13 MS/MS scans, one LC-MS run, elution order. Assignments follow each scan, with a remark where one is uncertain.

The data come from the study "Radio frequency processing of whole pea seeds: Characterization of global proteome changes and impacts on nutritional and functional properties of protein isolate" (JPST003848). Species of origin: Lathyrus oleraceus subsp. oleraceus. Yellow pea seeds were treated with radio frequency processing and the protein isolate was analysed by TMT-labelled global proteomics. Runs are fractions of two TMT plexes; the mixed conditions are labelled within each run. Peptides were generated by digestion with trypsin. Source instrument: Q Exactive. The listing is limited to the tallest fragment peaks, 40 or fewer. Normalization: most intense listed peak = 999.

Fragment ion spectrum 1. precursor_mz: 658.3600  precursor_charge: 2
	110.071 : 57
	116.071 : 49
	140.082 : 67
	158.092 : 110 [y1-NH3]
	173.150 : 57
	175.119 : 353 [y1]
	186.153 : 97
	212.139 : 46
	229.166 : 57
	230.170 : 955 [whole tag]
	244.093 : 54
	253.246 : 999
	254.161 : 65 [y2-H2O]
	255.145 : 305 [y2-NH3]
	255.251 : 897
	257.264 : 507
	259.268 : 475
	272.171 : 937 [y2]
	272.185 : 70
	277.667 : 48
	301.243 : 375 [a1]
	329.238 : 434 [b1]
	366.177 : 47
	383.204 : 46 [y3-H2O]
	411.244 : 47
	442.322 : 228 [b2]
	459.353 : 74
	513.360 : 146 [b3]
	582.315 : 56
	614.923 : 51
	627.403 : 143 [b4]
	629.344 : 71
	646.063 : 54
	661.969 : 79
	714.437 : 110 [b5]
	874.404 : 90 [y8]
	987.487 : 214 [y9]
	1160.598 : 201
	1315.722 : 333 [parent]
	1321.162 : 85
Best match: [+229.1629]-VLANSSNEPR, confident
Calculated monoisotopic mass: 1314.7095 Da
Share of listed intensity explained: 53%
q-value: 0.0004

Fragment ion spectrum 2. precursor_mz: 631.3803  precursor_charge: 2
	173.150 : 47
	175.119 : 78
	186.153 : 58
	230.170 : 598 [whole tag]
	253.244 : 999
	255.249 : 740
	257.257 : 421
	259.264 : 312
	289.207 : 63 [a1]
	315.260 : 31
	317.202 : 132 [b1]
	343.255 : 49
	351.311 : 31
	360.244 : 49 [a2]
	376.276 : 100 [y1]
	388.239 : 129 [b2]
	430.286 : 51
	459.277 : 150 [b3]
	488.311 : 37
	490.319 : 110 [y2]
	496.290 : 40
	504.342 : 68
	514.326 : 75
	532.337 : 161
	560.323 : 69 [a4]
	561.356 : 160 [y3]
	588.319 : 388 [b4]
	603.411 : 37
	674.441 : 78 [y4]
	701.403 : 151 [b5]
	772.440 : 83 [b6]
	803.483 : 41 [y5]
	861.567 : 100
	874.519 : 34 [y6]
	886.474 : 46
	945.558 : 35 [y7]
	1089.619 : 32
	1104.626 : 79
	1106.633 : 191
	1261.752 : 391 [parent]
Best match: [+229.1629]-SAAEIANK[+229.1629], confident
Calculated monoisotopic mass: 1260.7443 Da
Share of listed intensity explained: 43%
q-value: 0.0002

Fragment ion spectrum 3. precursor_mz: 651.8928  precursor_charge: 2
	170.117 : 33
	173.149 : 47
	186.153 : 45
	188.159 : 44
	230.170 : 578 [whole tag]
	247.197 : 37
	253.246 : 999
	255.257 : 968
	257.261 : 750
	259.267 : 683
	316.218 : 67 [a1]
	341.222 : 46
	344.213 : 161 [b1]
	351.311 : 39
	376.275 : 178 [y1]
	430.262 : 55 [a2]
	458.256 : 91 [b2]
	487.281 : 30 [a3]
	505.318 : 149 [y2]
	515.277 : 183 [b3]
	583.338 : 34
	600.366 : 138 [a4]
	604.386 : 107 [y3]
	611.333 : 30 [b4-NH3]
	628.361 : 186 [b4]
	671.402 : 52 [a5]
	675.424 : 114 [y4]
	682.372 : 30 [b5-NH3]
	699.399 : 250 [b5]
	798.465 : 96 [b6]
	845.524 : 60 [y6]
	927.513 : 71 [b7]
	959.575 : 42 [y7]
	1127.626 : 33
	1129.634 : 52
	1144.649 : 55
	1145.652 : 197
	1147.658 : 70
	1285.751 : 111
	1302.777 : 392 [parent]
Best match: [+229.1629]-NNGLAVEK[+229.1629], confident
Calculated monoisotopic mass: 1301.7709 Da
Share of listed intensity explained: 42%
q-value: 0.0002

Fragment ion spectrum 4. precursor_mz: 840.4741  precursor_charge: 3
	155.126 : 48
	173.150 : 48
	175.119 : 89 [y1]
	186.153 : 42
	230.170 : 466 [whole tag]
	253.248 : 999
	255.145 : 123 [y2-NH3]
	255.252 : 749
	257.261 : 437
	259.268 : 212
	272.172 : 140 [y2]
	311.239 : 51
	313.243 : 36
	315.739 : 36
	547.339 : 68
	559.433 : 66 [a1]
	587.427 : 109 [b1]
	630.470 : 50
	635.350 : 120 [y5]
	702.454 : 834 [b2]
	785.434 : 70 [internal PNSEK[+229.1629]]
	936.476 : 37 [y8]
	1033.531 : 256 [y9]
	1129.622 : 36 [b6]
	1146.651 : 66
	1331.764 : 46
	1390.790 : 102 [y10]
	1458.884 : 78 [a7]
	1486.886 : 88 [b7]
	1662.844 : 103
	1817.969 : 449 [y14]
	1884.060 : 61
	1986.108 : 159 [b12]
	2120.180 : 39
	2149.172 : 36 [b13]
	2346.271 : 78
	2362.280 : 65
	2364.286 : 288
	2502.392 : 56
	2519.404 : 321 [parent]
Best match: [+229.1629]-K[+229.1629]DPNSEK[+229.1629]PATETYVPR, confident
Calculated monoisotopic mass: 2518.4000 Da
Share of listed intensity explained: 50%
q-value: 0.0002

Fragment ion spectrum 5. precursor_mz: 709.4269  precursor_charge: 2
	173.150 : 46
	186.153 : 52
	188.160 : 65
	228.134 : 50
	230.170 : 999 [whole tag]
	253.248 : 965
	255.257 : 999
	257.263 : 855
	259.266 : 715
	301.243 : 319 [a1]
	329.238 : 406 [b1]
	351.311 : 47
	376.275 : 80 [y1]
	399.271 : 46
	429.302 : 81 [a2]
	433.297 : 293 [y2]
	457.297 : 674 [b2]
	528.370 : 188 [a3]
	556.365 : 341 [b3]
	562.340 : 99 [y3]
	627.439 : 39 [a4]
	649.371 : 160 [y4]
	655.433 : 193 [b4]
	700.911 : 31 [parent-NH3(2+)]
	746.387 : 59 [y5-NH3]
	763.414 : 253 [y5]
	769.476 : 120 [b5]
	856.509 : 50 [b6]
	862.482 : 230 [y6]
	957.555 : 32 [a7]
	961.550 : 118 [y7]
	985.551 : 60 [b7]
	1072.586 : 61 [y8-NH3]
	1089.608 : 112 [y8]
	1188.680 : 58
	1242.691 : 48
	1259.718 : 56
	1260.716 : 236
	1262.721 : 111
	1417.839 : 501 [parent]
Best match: [+229.1629]-VQVVNSEGK[+229.1629], confident
Calculated monoisotopic mass: 1416.8342 Da
Share of listed intensity explained: 56%
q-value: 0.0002

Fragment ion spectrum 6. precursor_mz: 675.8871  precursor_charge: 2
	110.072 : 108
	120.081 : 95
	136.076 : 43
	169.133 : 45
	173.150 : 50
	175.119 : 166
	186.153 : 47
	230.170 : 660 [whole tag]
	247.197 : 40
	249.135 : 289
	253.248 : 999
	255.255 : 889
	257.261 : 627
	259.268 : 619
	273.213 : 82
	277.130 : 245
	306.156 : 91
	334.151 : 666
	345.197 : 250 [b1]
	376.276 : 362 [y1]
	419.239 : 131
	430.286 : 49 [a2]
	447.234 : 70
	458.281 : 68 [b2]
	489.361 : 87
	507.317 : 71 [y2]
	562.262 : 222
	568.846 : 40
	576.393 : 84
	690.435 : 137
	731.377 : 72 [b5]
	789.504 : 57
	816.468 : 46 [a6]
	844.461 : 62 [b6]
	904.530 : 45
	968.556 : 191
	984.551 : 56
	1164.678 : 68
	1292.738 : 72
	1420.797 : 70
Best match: [+229.1629]-DLTDGLMK[+229.1629], fairly confident
Calculated monoisotopic mass: 1349.7630 Da
Share of listed intensity explained: 20%
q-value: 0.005

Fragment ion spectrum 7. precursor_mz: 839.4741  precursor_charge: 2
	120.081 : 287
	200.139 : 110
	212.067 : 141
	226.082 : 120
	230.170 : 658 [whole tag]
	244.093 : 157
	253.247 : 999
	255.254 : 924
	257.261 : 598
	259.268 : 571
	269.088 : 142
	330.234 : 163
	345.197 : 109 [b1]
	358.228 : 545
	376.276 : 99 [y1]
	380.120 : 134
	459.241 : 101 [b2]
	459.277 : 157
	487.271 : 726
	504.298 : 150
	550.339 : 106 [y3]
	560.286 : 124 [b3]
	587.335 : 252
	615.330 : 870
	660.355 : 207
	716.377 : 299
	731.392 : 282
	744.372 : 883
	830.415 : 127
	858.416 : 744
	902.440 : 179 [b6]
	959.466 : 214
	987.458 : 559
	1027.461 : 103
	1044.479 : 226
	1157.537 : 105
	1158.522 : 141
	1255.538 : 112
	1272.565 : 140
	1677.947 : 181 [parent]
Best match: [+229.1629]-DNTVNELLSSK[+229.1629], fairly confident
Calculated monoisotopic mass: 1676.9351 Da
Share of listed intensity explained: 12%
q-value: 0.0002

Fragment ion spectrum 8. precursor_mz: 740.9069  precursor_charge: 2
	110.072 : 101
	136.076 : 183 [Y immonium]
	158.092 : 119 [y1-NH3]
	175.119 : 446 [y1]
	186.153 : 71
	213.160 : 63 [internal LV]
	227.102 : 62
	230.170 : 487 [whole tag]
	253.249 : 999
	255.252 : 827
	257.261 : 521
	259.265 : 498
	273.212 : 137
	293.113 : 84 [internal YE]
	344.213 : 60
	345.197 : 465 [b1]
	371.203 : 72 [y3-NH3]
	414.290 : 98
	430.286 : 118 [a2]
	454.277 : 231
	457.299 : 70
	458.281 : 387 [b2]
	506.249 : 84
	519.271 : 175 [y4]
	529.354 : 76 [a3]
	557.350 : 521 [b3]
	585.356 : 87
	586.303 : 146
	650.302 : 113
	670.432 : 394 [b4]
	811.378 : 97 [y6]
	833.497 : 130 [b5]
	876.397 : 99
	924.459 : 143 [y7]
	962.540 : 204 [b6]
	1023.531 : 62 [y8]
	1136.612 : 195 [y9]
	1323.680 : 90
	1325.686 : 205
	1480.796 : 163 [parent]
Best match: [+229.1629]-DLVIYEMNVR, confident
Calculated monoisotopic mass: 1479.7958 Da
Share of listed intensity explained: 50%
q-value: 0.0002

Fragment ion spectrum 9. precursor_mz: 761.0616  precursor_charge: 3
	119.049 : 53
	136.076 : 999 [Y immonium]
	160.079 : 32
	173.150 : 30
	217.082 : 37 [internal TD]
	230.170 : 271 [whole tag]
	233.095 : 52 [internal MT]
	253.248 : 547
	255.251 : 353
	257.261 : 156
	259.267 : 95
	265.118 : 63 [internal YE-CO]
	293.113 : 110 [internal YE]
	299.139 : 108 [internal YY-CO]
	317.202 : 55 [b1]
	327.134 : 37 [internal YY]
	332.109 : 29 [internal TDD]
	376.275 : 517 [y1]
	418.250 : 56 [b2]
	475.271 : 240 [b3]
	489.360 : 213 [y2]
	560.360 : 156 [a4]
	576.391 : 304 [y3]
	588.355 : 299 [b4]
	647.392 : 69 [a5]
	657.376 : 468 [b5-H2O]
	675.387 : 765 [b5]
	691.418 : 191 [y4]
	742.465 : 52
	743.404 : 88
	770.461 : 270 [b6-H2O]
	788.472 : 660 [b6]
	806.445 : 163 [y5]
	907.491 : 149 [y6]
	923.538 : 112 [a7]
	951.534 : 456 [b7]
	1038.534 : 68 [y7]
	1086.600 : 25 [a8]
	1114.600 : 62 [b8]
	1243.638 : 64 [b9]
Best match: [+229.1629]-STGISLYYEMTDDSLK[+229.1629], confident
Calculated monoisotopic mass: 2280.1601 Da
Share of listed intensity explained: 83%
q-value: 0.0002

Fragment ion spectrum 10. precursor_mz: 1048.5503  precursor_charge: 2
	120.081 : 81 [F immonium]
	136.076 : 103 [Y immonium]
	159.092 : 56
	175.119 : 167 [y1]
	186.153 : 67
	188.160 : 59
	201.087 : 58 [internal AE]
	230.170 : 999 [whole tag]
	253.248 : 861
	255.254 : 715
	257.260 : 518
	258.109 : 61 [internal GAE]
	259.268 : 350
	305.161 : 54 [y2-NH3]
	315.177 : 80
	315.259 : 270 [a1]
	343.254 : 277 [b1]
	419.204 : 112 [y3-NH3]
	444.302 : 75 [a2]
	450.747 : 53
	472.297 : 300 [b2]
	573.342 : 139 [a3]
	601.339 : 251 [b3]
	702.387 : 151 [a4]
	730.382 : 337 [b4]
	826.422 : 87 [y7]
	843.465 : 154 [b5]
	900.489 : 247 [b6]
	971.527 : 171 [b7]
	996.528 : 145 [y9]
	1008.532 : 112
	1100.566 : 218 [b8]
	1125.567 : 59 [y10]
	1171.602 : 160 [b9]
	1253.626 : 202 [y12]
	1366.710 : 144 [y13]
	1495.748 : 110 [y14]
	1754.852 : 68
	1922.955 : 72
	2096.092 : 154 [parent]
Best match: [+229.1629]-IEEELGAEAVYAGVNFR, confident
Calculated monoisotopic mass: 2095.0789 Da
Share of listed intensity explained: 64%
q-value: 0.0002

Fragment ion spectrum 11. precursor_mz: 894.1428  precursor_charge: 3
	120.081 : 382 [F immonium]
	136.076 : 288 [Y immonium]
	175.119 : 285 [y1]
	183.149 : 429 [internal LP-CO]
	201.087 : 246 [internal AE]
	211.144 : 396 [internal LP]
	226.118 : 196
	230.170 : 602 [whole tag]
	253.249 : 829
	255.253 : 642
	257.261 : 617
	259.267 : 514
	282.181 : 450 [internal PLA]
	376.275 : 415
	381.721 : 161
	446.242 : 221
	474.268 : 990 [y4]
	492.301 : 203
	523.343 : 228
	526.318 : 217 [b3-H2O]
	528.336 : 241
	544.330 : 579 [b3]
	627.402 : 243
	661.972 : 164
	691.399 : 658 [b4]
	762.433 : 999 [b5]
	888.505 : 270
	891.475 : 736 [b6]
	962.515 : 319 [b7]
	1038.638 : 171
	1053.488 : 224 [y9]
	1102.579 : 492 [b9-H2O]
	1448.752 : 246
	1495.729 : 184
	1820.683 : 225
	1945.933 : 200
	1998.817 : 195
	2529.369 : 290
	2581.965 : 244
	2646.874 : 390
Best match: [+229.1629]-NLSFAEAASLPLAIETAYDGLER, fairly confident
Calculated monoisotopic mass: 2679.3959 Da
Share of listed intensity explained: 54%
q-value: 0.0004

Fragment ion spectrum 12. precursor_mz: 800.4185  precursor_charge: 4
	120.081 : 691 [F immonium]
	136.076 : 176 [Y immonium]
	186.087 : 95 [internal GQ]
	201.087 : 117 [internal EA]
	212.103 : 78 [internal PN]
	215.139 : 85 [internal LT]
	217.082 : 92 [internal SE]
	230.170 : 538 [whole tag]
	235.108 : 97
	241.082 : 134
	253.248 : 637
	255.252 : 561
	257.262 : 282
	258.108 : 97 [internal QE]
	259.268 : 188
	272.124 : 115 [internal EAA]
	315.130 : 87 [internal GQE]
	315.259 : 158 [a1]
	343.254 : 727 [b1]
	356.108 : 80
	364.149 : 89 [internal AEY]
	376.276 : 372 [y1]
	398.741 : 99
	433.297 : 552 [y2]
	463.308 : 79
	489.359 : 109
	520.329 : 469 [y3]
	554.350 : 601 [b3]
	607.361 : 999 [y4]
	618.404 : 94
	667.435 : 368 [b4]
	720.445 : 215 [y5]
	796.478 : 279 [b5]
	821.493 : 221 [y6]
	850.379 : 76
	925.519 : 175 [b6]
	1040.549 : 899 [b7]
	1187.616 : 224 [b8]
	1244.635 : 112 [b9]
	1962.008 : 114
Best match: [+229.1629]-IPNLEEDFGQEAAEYLSELTLSSGK[+229.1629], confident
Calculated monoisotopic mass: 3197.6385 Da
Share of listed intensity explained: 77%
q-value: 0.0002

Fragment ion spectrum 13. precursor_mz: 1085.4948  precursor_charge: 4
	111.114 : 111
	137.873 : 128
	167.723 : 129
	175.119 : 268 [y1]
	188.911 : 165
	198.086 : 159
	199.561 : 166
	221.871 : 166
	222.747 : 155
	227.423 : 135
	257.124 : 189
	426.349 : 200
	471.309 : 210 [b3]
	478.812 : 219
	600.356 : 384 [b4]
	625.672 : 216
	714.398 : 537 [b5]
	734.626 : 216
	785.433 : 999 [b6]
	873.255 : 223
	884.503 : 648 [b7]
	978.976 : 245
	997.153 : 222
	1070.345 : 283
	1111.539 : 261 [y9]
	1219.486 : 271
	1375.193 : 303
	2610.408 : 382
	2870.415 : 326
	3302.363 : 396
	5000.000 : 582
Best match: [+229.1629]-AVAENAVQQSGSGSASDDLLDELC[+45.9877]C[+45.9877]NESLASEYLEMLR, tentative